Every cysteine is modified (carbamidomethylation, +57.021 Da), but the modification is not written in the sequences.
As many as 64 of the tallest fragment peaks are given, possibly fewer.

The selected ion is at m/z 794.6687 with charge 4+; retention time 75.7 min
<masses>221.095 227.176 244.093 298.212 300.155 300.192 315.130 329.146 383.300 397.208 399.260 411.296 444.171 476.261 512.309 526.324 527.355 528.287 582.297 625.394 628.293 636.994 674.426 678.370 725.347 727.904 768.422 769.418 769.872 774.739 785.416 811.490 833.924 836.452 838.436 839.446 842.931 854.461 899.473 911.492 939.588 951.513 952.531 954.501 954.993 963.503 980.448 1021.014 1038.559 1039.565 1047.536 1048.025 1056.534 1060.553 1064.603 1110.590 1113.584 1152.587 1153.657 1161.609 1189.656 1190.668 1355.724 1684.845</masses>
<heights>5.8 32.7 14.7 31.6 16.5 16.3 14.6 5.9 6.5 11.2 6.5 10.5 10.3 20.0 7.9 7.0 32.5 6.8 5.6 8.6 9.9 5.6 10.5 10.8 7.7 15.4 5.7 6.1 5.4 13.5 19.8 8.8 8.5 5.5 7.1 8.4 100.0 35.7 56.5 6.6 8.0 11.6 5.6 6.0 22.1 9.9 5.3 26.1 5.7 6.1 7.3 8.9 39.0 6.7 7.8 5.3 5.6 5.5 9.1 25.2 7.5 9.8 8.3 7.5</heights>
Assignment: LIAIDVNDPIADQLN(+0.98)DVSDVDKHFPGLLK
Estimated confidence: 99%
Mods: deamidation on N15; Chemical formula: C142H227N35O47; Intensity explained: 77%; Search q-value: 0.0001; Source protein: Inorganic pyrophosphatase (PSYICH_LOCUS2874, A0A9P0CF18); Protein positions: 208-236; Taxon: Psylliodes chrysocephalus; Measured neutral mass: 3174.646 Da
Ions assigned: b2 (227.176), internal DQ (244.093), b3 (298.212), internal AID (300.155), internal ADQ (315.130), internal DVN (329.146), a4 (383.300), internal DPIA (397.208), b4 (411.296), internal DVND (444.171), b5 (526.324), y5 (527.355), b6 (625.394), y6 (674.426), y12 2+ (678.370), y13 2+ (727.904), y21 3+ (774.739), y14 2+ (785.416), y7 (811.490), y15-H2O 2+ (833.924), b8-H2O (836.452), y15 2+ (842.931), b8 (854.461), y16 2+ (899.473), y8 (939.588), b9 (951.513), y17-H2O 2+ (954.501), y17-NH3 2+ (954.993), y17 2+ (963.503), y18 2+ (1021.014), y19-H2O 2+ (1047.536), y19-NH3 2+ (1048.025), y19 2+ (1056.534), b10 (1064.603), y21-H2O 2+ (1152.587), y21 2+ (1161.609), y12 (1355.724), y15 (1684.845)

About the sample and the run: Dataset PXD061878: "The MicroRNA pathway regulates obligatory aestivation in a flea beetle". The material is from Psylliodes chrysocephalus. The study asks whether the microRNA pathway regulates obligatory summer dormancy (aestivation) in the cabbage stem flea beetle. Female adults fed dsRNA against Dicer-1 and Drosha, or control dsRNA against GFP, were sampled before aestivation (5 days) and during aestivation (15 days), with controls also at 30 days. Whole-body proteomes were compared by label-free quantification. Sample details: material: whole body, adult females (pool of 4). enzyme=trypsin. The mass spectrometer used was Q Exactive, with HCD as the fragmentation method.